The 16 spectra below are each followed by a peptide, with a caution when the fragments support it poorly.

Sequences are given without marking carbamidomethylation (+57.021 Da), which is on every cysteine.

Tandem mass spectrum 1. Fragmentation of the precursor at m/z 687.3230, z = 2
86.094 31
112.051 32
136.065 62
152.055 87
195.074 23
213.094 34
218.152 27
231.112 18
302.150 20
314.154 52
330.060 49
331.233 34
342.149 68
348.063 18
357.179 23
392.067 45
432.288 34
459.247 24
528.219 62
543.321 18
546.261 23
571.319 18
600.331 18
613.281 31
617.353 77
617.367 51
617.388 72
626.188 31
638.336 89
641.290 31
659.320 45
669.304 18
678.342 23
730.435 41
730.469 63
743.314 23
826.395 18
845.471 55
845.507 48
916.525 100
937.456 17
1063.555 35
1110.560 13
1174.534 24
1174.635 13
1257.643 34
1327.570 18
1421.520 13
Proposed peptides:
1. ET[Phospho]FADIGQTLAK (prob. 99%)
Theoretical neutral mass: 1372.6276 Da
Bonds covered: 7 of 11
Protein: Phosphopentomutase (deoB, P0A6K8)
Protein's organism: Escherichia coli
Residues whose order the peaks leave open: E1-F3, G7-Q8, A11-K12
Explained peaks:
86.094: imm. L/I
218.152: y(2)
331.233: y(3)
357.179: internal-ADIG
432.288: y(4)
543.321: y(5)-NH3
600.331: y(6)-NH3
617.367: y(6)
626.188: b(5)-H2O
638.336: parent-H3PO4 2+
659.320: b(6)-H3PO4
730.435: y(7)
845.471: y(8)
916.525: y(9)

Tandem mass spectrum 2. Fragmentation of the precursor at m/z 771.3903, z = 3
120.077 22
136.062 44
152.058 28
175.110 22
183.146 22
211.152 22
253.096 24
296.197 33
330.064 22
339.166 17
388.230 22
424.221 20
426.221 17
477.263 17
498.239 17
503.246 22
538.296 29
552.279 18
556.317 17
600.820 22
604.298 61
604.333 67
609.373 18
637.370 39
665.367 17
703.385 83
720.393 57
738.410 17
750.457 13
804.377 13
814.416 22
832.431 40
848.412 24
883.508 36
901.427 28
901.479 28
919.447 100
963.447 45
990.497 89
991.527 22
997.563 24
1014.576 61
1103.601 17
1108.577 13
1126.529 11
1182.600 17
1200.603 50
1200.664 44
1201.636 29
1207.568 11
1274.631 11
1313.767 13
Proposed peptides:
1. T[Phospho]VINQVTYLPIASEVTDVNR (prob. 98%)
Theoretical neutral mass: 2311.1461 Da
Bonds covered: 8 of 19
Protein: Periplasmic oligopeptide-binding protein OppA (oppA, P23843)
Protein's organism: Escherichia coli
Residues whose order the peaks leave open: T1-L9, T16-D17, V18-R20
Explained peaks:
253.096: a(2)
296.197: b(3)-H3PO4
388.230: y(3)
538.296: b(5)-H3PO4
552.279: y(10) 2+
600.820: y(11) 2+
604.298: y(5)
637.370: b(6)-H3PO4
703.385: y(6)
738.410: b(7)-H3PO4
814.416: y(7)-H2O
832.431: y(7)
901.427: y(8)-H2O
901.479: b(8)-H3PO4
919.447: y(8)
990.497: y(9)
1014.576: b(9)-H3PO4
1182.600: y(11)-H2O
1200.603: y(11)

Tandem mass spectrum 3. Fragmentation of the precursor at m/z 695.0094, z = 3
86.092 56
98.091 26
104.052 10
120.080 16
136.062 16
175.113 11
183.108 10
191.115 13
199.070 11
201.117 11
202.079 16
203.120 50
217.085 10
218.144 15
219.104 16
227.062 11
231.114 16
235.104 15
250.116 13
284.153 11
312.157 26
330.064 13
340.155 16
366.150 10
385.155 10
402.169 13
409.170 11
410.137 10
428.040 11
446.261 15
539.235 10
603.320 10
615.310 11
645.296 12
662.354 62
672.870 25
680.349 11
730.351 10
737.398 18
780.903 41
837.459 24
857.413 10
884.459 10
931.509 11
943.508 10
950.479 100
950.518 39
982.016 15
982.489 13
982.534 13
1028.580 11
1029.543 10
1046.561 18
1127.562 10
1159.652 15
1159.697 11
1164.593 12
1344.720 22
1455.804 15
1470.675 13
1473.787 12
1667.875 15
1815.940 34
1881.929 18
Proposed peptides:
1. IS[Phospho]ELSEGQIDTLRDEVAK (prob. 90%)
Theoretical neutral mass: 2081.9882 Da
Bonds covered: 8 of 17
Protein: Small ribosomal subunit protein uS13 (rpsM, P0A7T1)
Protein's organism: Escherichia coli
Residues whose order the peaks leave open: I1-E3, G7-Q8, T11-D14, E15-K18
Explained peaks:
312.157: b(3)-H3PO4
402.169: internal-SEGQ
410.137: b(3)
446.261: y(4)
662.354: parent-H3PO4 3+
672.870: y(12) 2+
737.398: y(13) 2+
780.903: y(14) 2+
837.459: y(15) 2+
884.459: b(16)-H3PO4 2+
931.509: y(8)
1029.543: y(9)-NH3
1046.561: y(9)
1159.652: y(10)
1344.720: y(12)
1473.787: y(13)

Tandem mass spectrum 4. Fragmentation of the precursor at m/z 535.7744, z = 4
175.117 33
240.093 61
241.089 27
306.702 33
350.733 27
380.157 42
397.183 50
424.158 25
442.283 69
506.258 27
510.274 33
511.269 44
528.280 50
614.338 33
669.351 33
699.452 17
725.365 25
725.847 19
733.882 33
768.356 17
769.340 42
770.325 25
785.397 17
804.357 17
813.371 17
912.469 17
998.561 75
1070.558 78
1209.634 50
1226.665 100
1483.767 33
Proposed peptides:
1. QQASLEEQNNDALSPAIRR (prob. 90%)
Theoretical neutral mass: 2139.0669 Da
Bonds covered: 6 of 18
Protein: Dihydrolipoyllysine-residue succinyltransferase component of 2-oxoglutarate dehydrogenase complex (sucB, P0AFG7)
Protein's organism: Escherichia coli
Residues whose order the peaks leave open: Q1-L5, E7-Q8, N9-D11, A12-S14, P15-R18
Explained peaks:
175.117: y(1)
306.702: y(5) 2+
397.183: b(4)-H2O
442.283: y(8) 2+
510.274: b(5)-H2O
528.280: b(5)
669.351: y(12)-NH3 2+
768.356: b(7)-H2O
769.340: b(7)-NH3
1209.634: y(11)-NH3
1226.665: y(11)
1483.767: y(13)

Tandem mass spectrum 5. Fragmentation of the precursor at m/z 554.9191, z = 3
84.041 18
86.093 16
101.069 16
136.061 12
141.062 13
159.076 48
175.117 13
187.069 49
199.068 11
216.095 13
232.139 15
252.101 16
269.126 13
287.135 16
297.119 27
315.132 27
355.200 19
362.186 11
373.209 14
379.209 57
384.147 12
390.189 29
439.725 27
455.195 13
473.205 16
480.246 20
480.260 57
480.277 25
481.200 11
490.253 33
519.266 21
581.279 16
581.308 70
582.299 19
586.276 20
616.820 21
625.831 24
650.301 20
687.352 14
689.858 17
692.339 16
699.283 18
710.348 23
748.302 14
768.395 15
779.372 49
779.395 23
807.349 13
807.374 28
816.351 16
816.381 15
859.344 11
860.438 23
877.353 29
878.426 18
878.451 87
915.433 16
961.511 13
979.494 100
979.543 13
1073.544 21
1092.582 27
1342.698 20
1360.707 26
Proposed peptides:
1. DAQSALTVS[Phospho]ETTFGR (prob. 99%)
Theoretical neutral mass: 1661.7298 Da
Bonds covered: 11 of 14
Protein: Large ribosomal subunit protein uL4 (rplD, P60725)
Protein's organism: Escherichia coli
Residues whose order the peaks leave open: D1-A2, S4-A5, T7-V8
Explained peaks:
159.076: a(2)
175.117: y(1)
187.069: b(2)
232.139: y(2)
287.135: a(3)
297.119: b(3)-H2O
315.132: b(3)
362.186: y(3)-NH3
373.209: internal-SALT
379.209: y(3)
384.147: b(4)-H2O
390.189: y(7)-H3PO4 2+
439.725: y(8)-H3PO4 2+
455.195: b(5)-H2O
473.205: b(5)
480.260: y(4)
490.253: y(9)-H3PO4 2+
581.308: y(5)
582.299: y(11)-H3PO4 2+
586.276: b(6)
625.831: y(12)-H3PO4 2+
689.858: y(13)-H3PO4 2+
692.339: y(6)-H2O
710.348: y(6)
768.395: b(8)-H2O
779.372: y(7)-H3PO4
859.344: y(7)-H2O
877.353: y(7)
878.426: y(8)-H3PO4
979.494: y(9)-H3PO4
1092.582: y(10)-H3PO4

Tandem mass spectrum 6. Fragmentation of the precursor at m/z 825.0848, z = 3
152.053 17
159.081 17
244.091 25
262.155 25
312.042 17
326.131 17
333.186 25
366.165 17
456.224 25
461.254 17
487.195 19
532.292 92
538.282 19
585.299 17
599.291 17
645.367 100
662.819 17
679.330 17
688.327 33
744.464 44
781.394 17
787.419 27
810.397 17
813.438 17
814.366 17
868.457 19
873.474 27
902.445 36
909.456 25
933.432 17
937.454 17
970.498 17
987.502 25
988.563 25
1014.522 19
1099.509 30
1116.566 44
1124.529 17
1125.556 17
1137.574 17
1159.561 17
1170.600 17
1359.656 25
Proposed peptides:
1. LASTEWVDIVNEENEVIAQASR (prob. 90%)
Theoretical neutral mass: 2472.2132 Da
Bonds covered: 9 of 21
Protein: Uncharacterized Nudix hydrolase YfcD (yfcD, P65558)
Protein's organism: Escherichia coli
Residues whose order the peaks leave open: L1-W6, V7-V10, N11-E12, E13-N14, E15-V16, S21-R22
Explained peaks:
262.155: y(2)
333.186: y(3)
461.254: y(4)
532.292: y(5)
645.367: y(6)
688.327: b(6)
873.474: y(8)
970.498: y(9)-NH3
1116.566: y(10)
1359.656: y(12)

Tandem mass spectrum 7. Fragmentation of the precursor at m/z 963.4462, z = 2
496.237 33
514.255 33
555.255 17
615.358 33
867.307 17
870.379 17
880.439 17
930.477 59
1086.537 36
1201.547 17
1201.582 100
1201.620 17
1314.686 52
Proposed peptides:
1. DTT[Phospho]TIIDGVGEEAAIQGR (prob. 35%)
2. DT[Phospho]TTIIDGVGEEAAIQGR (prob. 30%)
3. DTTT[Phospho]IIDGVGEEAAIQGR (prob. 20%)
These differ only in where the modification sits.
Protein: Chaperonin GroEL (groEL, P0A6F7)
Protein's organism: Escherichia coli
Explained peaks (best match):
514.255: b(5)-H3PO4
615.358: y(6)
930.477: y(9)
1086.537: y(11)
1201.582: y(12)
1314.686: y(13)

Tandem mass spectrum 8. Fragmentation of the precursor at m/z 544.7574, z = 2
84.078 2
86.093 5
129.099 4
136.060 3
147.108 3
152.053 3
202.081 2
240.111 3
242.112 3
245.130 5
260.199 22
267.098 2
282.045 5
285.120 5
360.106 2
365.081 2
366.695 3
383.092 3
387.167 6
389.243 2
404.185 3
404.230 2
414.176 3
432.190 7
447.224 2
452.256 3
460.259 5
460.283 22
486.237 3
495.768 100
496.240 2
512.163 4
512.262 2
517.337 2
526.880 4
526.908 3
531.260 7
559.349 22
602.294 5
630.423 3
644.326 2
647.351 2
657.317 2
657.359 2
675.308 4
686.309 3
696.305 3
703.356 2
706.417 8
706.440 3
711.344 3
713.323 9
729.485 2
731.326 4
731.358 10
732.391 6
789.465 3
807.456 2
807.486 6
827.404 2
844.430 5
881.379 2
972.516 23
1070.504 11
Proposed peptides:
1. S[Phospho]NTFVAELK (prob. 85%)
2. SNT[Phospho]FVAELK (prob. 10%)
These differ only in where the modification sits.
Theoretical neutral mass: 1087.4951 Da
Bonds covered: 6 of 8
Protein: Malate dehydrogenase (mdh, P61891)
Protein's organism: Escherichia coli
Residues whose order the peaks leave open: S1-N2, L8-K9
Explained peaks (best match):
86.093: imm. L/I
260.199: y(2)
282.045: b(2)
285.120: b(3)-H3PO4
365.081: b(3)-H2O
383.092: b(3)
389.243: y(3)
404.230: y(7) 2+
432.190: b(4)-H3PO4
447.224: internal-FVAE
452.256: y(8)-H2O 2+
460.283: y(4)
495.768: parent-H3PO4 2+
512.163: b(4)-H2O
531.260: b(5)-H3PO4
559.349: y(5)
602.294: b(6)-H3PO4
706.417: y(6)
731.326: b(7)-H3PO4
789.465: y(7)-H2O
807.456: y(7)
844.430: b(8)-H3PO4

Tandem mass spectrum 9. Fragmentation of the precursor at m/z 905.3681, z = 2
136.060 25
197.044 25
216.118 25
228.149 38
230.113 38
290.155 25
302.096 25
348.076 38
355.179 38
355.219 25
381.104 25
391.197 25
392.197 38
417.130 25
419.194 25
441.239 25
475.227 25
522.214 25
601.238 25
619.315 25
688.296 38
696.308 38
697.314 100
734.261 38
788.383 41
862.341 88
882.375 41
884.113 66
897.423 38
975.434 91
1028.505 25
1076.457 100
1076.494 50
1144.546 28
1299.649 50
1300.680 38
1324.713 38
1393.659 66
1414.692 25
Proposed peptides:
1. DGEDPGYTLY[Phospho]DLSER (prob. 99%)
Theoretical neutral mass: 1808.7142 Da
Bonds covered: 7 of 14
Protein: Glutamate decarboxylase beta (gadB, P69911)
Protein's organism: Escherichia coli
Residues whose order the peaks leave open: D1-E3, P5-Y7, D11-L12, S13-R15
Explained peaks:
302.096: b(3)
391.197: y(3)
417.130: b(4)
419.194: internal-PGYT
619.315: y(5)
688.296: y(11)-H2O 2+
697.314: y(11) 2+
734.261: b(7)
862.341: y(6)
975.434: y(7)
1076.457: y(8)

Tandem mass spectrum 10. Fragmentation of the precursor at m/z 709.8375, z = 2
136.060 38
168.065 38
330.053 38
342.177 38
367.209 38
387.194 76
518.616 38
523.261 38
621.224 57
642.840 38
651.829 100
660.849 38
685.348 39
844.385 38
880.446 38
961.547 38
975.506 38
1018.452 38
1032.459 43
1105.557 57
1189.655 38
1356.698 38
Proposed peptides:
1. LGTDGLQLY[Phospho]SSGK (prob. 50%)
2. LGTDGLQLYSS[Phospho]GK (prob. 25%)
3. LGTDGLQLYS[Phospho]SGK (prob. 10%)
These differ only in where the modification sits.
Protein: Uncharacterized protein YdhQ (ydhQ, Q8X621)
Protein's organism: Escherichia coli
Explained peaks (best match):
387.194: b(4)
621.224: y(5)
660.849: parent-H3PO4 2+
685.348: b(7)
1032.459: y(9)

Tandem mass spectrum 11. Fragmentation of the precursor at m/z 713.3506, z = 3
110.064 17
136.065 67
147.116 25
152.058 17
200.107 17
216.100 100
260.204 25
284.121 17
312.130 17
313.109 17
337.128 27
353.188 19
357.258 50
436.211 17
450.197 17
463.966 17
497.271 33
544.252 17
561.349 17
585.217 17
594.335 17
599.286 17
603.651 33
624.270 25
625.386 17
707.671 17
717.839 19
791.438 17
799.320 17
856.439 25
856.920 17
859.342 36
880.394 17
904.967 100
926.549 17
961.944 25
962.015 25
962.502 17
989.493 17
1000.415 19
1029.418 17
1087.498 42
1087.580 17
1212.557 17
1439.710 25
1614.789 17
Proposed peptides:
1. TNNPPSAQIKPGEY[Phospho]GFPLK (prob. 90%)
Theoretical neutral mass: 2137.0245 Da
Bonds covered: 9 of 18
Protein: Aldehyde dehydrogenase B (aldB, P37685)
Protein's organism: Escherichia coli
Residues whose order the peaks leave open: T1-N2, S6-K10, P11-Y14, G15-F16
Explained peaks:
147.116: y(1)
216.100: b(2)
260.204: y(2)
312.130: b(3)-H2O
353.188: internal-PPSA
357.258: y(3)
544.252: y(9) 2+
561.349: y(5)
594.335: internal-PPSAQI
599.286: y(10)-H2O 2+
707.671: parent-NH3 3+
856.439: y(15) 2+
904.967: y(16) 2+
1087.498: y(9)
1439.710: y(12)-NH3
1614.789: y(14)

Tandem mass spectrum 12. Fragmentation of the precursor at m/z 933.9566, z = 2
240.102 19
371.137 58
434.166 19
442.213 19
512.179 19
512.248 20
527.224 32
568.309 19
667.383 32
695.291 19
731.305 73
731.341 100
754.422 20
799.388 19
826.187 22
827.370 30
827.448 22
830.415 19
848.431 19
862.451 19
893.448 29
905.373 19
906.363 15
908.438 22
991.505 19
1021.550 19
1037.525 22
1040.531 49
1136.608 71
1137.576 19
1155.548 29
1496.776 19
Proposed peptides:
1. [Gln->pyro-Glu]-QMQVGGKDPLVPEENDK (prob. 90%)
Theoretical neutral mass: 1865.8829 Da
Bonds covered: 5 of 16
Protein: DNA-directed RNA polymerase subunit omega (rpoZ, P0A802)
Protein's organism: Escherichia coli
Residues whose order the peaks leave open: Q1-Q3, V4-G5, G6-K7, P9-L10, V11-K17
Explained peaks:
371.137: b(3)
512.248: y(9)-NH3 2+
527.224: b(5)
827.370: b(8)
1037.525: b(10)
1040.531: y(9)
1155.548: y(10)
1496.776: y(14)

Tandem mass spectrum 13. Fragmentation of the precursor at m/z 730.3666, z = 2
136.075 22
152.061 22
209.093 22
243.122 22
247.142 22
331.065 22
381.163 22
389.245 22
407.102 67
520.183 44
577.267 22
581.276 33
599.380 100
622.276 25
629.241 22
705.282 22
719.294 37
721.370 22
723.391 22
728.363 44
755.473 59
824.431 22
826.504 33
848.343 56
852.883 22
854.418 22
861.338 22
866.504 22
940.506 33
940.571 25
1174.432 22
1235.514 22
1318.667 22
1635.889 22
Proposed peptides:
1. YY[Phospho]LNAGVPIEIK (prob. 90%)
2. Y[Phospho]YLNAGVPIEIK (prob. 5%)
These differ only in where the modification sits.
Theoretical neutral mass: 1458.7160 Da
Bonds covered: 6 of 11
Protein: Universal stress protein E (uspE, P0AAC2)
Protein's organism: Escherichia coli
Residues whose order the peaks leave open: Y1-Y2, G6-V7, P8-I9, E10-K12
Explained peaks (best match):
136.075: imm. Y
389.245: y(3)
407.102: b(2)
520.183: b(3)
599.380: y(5)
721.370: parent-H2O 2+
755.473: y(7)
826.504: y(8)
861.338: b(7)

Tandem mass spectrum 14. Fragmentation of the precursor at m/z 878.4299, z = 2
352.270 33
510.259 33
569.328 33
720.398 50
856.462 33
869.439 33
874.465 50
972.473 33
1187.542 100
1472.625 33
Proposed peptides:
1. LGIDGISQAT[Phospho]PLDTFK (prob. 90%)
Theoretical neutral mass: 1754.8492 Da
Bonds covered: 3 of 15
Protein: Ion-translocating oxidoreductase complex subunit D (rsxD, P58325)
Protein's organism: Escherichia coli
Residues whose order the peaks leave open: L1-I6, S7-T10, P11-L12, D13-K16
Explained peaks:
510.259: y(4)
569.328: b(6)
720.398: y(6)
869.439: parent-H2O 2+
874.465: y(8)-H3PO4
1187.542: y(10)

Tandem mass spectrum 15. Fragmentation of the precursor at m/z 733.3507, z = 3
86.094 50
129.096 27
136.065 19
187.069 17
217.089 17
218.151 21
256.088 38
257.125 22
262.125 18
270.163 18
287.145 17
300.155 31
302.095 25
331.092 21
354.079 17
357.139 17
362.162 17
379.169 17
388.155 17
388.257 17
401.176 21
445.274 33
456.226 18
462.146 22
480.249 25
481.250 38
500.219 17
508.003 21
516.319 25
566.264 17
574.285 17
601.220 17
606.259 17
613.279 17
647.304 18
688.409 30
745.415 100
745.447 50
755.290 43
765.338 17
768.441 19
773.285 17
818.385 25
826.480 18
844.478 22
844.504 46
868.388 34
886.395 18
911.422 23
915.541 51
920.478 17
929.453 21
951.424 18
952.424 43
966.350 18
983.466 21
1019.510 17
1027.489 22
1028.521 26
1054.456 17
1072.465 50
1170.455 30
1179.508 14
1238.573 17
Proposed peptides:
1. S[Phospho]GETEDATIADLAVGTAAGQIK (prob. 80%)
2. SGET[Phospho]EDATIADLAVGTAAGQIK (prob. 15%)
These differ only in where the modification sits.
Protein: Enolase (eno, P0A6Q1)
Protein's organism: Escherichia coli
Explained peaks (best match):
86.094: imm. L/I
256.088: b(3)-H3PO4
257.125: internal-AGQ
300.155: internal-IAD
357.139: b(4)-H3PO4
388.257: y(3)
445.274: y(4)
516.319: y(5)
601.220: b(6)-H3PO4
688.409: y(7)
745.415: y(8)
773.285: b(8)-H3PO4
826.480: y(9)-H2O
844.478: y(9)
886.395: b(9)-H3PO4
915.541: y(10)
966.350: b(9)-H2O

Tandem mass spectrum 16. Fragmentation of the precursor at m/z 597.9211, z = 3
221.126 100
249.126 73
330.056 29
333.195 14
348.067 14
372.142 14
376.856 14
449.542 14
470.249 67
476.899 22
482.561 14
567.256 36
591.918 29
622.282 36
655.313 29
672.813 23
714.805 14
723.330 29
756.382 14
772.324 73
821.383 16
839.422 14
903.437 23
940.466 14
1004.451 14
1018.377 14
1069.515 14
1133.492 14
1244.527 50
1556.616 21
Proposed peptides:
1. TFTT[Phospho]QETM[Oxidation]TNAHSAR (prob. 60%)
2. TFT[Phospho]TQETM[Oxidation]TNAHSAR (prob. 20%)
3. TFTTQET[Phospho]M[Oxidation]TNAHSAR (prob. 5%)
These differ only in where the modification sits.
Protein: Glucose-6-phosphate isomerase (pgi, P0A6T2)
Protein's organism: Escherichia coli
Explained peaks (best match):
221.126: a(2)
249.126: b(2)
470.249: y(4)
567.256: y(10) 2+
591.918: parent-H2O 3+
622.282: y(11)-H2O 2+
672.813: y(12)-H3PO4 2+
723.330: y(13)-H3PO4 2+
756.382: y(7)
772.324: y(13) 2+
940.466: y(9)-CH4SO
1004.451: y(9)
1018.377: b(8)-H2O
1133.492: y(10)
1244.527: y(11)-NH3

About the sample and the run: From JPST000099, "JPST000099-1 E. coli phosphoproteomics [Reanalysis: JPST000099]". Sample source (organism): Escherichia coli. Protease used: trypsin. For these measurements the instrument was TripleTOF 5600.